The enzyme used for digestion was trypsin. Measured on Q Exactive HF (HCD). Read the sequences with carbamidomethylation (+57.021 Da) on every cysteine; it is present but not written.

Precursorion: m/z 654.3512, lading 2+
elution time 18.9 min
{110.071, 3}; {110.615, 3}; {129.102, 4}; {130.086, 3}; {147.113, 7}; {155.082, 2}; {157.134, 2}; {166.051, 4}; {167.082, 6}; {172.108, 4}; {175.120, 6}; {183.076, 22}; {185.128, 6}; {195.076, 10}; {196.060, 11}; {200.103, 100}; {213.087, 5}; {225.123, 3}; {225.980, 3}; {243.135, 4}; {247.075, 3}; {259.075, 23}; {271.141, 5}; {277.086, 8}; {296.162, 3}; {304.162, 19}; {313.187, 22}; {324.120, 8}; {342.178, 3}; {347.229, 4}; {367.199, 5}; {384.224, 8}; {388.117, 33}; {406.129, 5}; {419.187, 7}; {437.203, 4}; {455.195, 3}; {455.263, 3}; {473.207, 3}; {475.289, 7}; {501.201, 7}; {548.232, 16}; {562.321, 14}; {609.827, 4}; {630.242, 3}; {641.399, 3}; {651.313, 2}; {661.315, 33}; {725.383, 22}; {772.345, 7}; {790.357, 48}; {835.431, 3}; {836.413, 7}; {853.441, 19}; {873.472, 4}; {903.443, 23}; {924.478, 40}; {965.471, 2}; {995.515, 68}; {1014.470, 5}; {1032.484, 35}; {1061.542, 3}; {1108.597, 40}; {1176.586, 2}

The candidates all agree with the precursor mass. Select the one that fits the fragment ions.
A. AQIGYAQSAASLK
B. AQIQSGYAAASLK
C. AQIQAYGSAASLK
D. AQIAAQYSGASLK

Pick D, AQIAAQYSGASLK. Matching b and y ions: 6 for A, 6 for B, 6 for C and 13 for D.

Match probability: 99%
Fragment assignments: 147.113 -> y1 | 347.229 -> y3 | 475.289 -> y5 | 562.321 -> y6 | 725.383 -> y7 | 853.441 -> y8 | 924.478 -> y9 | 995.515 -> y10 | 1108.597 -> y11 | 200.103 -> b2 | 313.187 -> b3 | 384.224 -> b4 | 455.263 -> b5 | 129.102 -> y1-H2O | 130.086 -> y1-NH3 | 835.431 -> y8-H2O | 836.413 -> y8-NH3 | 609.827 -> y12-H2O++ | 183.076 -> b2-NH3 | 296.162 -> b3-NH3 | 367.199 -> b4-NH3 | 172.108 -> a2 | 157.134 -> internal-IA-CO | 185.128 -> internal-IA | 271.141 -> internal-AAQ
Another precursor seems to contribute: EM(ox)ELELEDER (2+), giving 175.120 -> y1 | 277.086 -> b2 | 304.162 -> y2 | 406.129 -> b3 | 419.187 -> y3 | 548.232 -> y4 | 661.315 -> y5 | 790.357 -> y6 | 903.443 -> y7 | 1032.484 -> y8